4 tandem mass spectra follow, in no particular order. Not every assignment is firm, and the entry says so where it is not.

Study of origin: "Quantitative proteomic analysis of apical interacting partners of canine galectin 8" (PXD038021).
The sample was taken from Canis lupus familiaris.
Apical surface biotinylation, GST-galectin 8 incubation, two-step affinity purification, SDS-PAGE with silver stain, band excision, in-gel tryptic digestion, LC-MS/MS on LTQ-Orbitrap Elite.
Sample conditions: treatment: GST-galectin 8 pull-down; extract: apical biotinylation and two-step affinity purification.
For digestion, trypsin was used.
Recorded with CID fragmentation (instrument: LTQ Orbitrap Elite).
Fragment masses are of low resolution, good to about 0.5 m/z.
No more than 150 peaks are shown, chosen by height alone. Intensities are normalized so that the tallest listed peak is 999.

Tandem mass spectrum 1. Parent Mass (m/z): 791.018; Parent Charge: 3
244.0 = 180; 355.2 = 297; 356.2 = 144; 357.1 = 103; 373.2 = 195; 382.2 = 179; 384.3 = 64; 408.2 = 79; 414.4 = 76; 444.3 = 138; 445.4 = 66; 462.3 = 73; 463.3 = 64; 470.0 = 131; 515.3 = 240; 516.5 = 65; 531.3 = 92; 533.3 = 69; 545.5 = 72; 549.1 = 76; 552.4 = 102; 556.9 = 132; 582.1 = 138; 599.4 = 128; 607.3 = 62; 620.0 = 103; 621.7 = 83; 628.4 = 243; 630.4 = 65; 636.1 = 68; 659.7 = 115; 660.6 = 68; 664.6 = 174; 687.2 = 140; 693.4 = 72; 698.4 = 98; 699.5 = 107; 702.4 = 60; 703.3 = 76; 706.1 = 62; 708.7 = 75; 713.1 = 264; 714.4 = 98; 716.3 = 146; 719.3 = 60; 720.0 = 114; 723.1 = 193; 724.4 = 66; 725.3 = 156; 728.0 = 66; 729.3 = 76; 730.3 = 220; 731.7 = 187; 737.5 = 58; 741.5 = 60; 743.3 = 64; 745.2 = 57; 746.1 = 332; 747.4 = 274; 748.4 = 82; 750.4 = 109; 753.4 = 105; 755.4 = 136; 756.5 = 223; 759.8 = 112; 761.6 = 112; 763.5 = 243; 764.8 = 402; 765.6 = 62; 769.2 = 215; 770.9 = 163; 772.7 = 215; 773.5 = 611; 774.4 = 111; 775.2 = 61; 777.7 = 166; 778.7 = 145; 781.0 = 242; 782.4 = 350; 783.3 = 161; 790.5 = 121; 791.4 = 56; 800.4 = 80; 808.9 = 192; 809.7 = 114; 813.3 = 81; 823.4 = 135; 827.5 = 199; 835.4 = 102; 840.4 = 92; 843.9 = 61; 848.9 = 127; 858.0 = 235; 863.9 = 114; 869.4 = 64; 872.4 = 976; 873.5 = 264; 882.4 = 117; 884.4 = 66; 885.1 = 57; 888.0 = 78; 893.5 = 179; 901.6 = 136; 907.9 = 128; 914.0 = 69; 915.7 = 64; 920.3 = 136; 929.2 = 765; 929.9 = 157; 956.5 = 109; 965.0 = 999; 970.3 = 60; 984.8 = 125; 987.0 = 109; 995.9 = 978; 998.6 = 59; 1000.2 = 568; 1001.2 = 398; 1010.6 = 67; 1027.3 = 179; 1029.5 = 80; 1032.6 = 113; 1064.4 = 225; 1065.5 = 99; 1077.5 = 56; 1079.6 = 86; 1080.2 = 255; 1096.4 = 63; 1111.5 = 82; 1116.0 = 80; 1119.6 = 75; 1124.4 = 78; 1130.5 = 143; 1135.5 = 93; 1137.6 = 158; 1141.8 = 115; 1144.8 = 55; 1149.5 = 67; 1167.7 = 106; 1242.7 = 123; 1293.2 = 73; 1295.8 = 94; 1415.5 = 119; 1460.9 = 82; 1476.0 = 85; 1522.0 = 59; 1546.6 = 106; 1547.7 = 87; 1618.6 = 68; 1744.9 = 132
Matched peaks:
m/z 244.0: y2 +PK
m/z 373.2: y3 +E
m/z 444.3: y4 +A
m/z 515.3: y5 +A
m/z 827.5: y8 +QAL
m/z 414.4: y8++
m/z 956.5: y9 +E
m/z 630.4: y11++ +E(me)C(cam)
m/z 753.4: y13++ +MD
m/z 882.4: y15++ +EE
m/z 995.9: y17++ +PE
m/z 1079.6: y19++ +PA
m/z 382.2: b5
m/z 737.5: b8 +PEE
m/z 556.9: b11++ +EMD
m/z 1415.5: b13 +E(me)C(cam)
m/z 872.4: b16++ +EQA
m/z 929.2: b17++ +L
m/z 1000.2: b19++ +AA
m/z 1064.4: b20++ +E
m/z 355.2: y3-H2O
m/z 719.3: b8-H2O
m/z 628.4: y6 or b12++
m/z 699.5: y7 or b13-H2O++
m/z 516.5: y5 isotope
What it could be:
* AAAPAPEEEMDE(me)C(cam)EQALAAEPK | 35%
* AAAPAPEEEMD(me)EC(cam)EQALAAEPK | 25%
* AAAPAPEEEMDEC(cam)E(me)QALAAEPK | 10%
* AAAPAPEEE(me)MDEC(cam)EQALAAEPK | 10%

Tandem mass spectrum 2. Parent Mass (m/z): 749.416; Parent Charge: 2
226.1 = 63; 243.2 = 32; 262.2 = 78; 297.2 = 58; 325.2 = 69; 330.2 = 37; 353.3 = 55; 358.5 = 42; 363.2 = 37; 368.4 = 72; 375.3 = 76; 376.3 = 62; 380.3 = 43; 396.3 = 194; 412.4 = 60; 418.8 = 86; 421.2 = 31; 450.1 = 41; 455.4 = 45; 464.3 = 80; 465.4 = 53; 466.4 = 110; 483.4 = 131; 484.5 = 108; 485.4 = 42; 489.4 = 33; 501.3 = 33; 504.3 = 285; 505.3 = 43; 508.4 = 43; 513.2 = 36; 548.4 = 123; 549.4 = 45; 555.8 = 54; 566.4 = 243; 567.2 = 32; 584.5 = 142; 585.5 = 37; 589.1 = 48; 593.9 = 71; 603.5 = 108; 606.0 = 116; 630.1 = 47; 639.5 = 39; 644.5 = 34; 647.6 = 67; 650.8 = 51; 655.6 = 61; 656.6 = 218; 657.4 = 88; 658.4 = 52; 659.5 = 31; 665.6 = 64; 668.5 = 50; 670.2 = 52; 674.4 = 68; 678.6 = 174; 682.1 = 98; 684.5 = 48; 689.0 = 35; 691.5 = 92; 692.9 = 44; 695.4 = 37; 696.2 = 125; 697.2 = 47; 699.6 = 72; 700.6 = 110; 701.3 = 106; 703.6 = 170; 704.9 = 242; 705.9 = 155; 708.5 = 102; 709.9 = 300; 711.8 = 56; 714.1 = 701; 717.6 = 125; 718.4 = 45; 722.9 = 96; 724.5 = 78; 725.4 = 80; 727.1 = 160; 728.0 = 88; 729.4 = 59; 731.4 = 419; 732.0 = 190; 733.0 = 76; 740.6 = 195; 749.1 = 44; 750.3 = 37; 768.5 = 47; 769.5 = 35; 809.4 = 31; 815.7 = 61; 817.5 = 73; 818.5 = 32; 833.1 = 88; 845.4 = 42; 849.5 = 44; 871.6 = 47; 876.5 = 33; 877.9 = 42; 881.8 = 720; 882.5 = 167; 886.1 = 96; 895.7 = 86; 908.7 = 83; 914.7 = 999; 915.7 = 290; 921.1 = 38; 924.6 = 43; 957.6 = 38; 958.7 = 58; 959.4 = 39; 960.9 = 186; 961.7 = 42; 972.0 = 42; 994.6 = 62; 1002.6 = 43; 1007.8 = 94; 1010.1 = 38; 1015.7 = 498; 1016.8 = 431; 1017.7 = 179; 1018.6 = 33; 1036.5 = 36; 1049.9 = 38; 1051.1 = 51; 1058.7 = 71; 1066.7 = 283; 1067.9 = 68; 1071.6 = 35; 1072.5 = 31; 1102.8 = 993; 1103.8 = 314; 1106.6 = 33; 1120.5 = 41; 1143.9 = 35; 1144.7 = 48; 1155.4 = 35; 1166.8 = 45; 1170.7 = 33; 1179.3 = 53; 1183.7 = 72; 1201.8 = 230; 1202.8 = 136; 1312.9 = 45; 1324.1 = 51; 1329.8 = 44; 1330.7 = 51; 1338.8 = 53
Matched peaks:
m/z 262.2: y2 +SR
m/z 504.3: y4 +E(me)V
m/z 603.5: y5 +V
m/z 817.5: y7 +TL
m/z 914.7: y8 +P
m/z 1015.7: y9 +T
m/z 1102.8: y10 +S
m/z 1201.8: y11 +V
m/z 1329.8: y12 +Q
m/z 714.1: y13++ +P
m/z 396.3: b4
m/z 483.4: b5 +S
m/z 584.5: b6 +T
m/z 895.7: b9 +PTL
m/z 994.6: b10 +V
m/z 466.4: b5-NH3
m/z 566.4: b6-H2O
m/z 368.4: a4
m/z 455.4: a5
m/z 740.6: precursor-H2O++
m/z 505.3: y4 isotope
m/z 818.5: y7 isotope
m/z 915.7: y8 isotope
m/z 1103.8: y10 isotope
m/z 1202.8: y11 isotope
What it could be:
* APQVSTPTLVE(me)VSR | 65%
* APQVSTPTLVEVSR(me) | 15%

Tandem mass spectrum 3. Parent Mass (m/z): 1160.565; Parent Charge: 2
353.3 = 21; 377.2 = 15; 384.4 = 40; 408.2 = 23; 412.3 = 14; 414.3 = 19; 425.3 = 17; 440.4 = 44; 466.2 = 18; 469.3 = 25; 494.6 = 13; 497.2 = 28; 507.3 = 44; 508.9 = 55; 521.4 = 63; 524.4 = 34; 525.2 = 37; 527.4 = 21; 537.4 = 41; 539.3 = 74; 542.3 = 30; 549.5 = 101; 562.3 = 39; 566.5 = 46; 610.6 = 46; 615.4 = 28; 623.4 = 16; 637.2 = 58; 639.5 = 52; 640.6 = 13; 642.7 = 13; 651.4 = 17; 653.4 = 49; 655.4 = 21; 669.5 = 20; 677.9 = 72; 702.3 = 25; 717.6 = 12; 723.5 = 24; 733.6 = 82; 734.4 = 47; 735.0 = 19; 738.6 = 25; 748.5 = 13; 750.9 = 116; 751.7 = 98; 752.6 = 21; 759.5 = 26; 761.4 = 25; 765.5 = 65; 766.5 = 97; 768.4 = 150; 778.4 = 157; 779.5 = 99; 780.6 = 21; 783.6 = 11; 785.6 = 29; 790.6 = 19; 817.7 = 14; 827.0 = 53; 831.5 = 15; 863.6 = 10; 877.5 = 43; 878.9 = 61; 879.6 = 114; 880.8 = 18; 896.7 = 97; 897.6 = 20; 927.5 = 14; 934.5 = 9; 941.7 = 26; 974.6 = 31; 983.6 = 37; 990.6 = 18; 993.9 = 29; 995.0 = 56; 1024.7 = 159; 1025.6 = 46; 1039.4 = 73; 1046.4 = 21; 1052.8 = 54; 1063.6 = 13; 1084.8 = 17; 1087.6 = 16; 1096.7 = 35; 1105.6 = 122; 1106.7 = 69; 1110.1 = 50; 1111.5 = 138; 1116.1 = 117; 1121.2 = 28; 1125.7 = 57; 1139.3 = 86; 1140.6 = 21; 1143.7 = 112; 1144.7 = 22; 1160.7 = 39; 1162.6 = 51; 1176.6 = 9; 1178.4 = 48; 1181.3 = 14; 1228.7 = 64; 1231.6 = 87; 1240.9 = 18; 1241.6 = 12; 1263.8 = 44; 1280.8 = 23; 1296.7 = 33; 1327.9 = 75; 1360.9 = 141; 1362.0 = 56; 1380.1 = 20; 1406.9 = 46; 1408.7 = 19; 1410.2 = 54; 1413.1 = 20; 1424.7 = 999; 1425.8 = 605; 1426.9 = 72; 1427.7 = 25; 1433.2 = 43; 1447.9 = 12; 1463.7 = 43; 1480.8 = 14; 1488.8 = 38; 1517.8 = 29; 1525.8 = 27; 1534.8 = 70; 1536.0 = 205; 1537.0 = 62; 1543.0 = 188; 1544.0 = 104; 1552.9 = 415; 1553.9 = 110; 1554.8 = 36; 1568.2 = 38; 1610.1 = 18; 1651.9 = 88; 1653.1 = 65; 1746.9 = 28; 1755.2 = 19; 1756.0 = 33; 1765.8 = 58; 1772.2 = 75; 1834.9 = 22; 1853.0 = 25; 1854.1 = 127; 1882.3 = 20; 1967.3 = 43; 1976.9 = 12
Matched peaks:
m/z 549.5: y4
m/z 778.4: y6 +TQ
m/z 877.5: y7 +V
m/z 1024.7: y8 +M(ox)
m/z 1125.7: y9 +T
m/z 1327.9: y11 +SD
m/z 1424.7: y12 +P
m/z 1552.9: y13 +Q
m/z 1651.9: y14 +V
m/z 1765.8: y15 +N
m/z 1853.0: y16 +S
m/z 768.4: b8
m/z 896.7: b9 +Q
m/z 993.9: b10 +P
m/z 1296.7: b13 +SDT
m/z 1543.0: b15 +M(ox)V
m/z 1772.2: b17 +TQ
m/z 761.4: y6-NH3
m/z 1406.9: y12-H2O
m/z 1534.8: y13-H2O
m/z 1834.9: y16-H2O
m/z 537.4: b6-H2O
m/z 751.7: b8-NH3
m/z 879.6: b9-NH3
m/z 440.4: a5
m/z 527.4: a6
m/z 752.6: b8-NH3 isotope
m/z 779.5: y6 isotope
m/z 880.8: b9-NH3 isotope
m/z 897.6: b9 isotope
m/z 1025.6: y8 isotope
m/z 1425.8: y12 isotope
m/z 1544.0: b15 isotope
m/z 1553.9: y13 isotope
m/z 1653.1: y14 isotope
What it could be:
* GALILSNVQPSDTM(ox)VTQC(cam)E(me)AR | 75%
* GALILSNVQPSDTM(ox)VTQC(cam)EAR(me) | 15%

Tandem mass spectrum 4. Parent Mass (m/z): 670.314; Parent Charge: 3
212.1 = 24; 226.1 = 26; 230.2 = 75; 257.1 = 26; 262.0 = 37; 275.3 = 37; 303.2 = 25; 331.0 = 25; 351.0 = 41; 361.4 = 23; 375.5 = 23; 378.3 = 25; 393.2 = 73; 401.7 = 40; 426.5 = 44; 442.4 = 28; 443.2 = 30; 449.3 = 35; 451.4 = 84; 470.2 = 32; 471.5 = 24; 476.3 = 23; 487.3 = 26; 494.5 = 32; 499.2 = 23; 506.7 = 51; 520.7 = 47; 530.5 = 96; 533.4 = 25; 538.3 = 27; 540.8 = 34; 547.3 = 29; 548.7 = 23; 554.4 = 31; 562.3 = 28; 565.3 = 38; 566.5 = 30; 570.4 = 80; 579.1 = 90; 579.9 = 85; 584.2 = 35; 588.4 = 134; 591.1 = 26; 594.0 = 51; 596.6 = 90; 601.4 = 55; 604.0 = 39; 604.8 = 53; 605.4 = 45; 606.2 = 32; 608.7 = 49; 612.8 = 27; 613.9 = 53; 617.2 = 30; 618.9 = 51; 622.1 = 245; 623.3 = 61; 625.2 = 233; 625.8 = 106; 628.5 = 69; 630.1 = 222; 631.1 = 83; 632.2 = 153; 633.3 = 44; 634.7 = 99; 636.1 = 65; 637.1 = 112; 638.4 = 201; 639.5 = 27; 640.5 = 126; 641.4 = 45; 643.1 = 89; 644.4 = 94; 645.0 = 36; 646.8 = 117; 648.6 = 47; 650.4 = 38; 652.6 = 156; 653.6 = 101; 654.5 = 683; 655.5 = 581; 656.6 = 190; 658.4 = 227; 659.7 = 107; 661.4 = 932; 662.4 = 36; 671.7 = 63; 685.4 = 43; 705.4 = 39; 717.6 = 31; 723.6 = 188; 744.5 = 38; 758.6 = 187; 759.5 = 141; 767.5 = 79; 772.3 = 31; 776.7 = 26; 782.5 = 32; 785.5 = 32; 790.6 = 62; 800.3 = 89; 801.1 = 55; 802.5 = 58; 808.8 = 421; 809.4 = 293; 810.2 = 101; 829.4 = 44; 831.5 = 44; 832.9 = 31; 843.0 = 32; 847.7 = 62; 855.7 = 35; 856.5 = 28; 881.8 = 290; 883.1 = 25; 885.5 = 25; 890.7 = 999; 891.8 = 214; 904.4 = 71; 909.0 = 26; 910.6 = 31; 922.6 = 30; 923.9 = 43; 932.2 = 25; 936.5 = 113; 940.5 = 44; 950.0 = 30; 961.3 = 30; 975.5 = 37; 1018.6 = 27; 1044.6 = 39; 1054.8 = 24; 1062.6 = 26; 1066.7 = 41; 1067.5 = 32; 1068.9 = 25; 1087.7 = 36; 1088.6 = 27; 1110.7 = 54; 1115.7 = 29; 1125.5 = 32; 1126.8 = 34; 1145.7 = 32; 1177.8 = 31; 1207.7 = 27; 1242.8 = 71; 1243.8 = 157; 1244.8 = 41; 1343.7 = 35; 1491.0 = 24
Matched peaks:
m/z 275.3: y2 +QK
m/z 449.3: y3 +C(pam)
m/z 802.5: y6 +HSE
m/z 451.4: y7++ +V
m/z 622.1: y10++ +PDE
m/z 1343.7: y11 +T
m/z 758.6: y13++ +AT
m/z 808.8: y14++ +T
m/z 890.7: y15++ +Y
m/z 230.2: b2 +TK
m/z 393.2: b3 +Y
m/z 565.3: b5 +TA
m/z 767.5: b7 +TT
m/z 1207.7: b11
m/z 579.1: b15+++
m/z 638.4: a6
What it could be:
* TKYTATTPDEVHSEC(pam)QK | 70%